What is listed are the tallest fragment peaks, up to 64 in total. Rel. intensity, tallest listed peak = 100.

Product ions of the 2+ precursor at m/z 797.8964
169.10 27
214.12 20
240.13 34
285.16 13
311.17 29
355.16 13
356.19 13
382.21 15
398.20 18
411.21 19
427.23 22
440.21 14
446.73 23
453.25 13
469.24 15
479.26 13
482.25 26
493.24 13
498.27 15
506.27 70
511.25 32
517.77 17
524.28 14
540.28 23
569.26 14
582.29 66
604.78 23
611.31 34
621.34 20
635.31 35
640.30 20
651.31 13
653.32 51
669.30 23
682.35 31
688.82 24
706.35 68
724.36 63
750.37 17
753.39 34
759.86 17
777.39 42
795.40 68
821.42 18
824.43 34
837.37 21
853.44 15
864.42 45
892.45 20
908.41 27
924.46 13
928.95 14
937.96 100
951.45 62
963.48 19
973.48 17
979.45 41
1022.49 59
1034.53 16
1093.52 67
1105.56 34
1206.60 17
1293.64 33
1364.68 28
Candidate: unidentified

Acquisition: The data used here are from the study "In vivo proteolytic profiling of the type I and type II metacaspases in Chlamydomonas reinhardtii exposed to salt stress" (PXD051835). In terms of species, the sample is from Chlamydomonas reinhardtii. Proteins were proteolysed with trypsin. The instrument used was Q Exactive HF.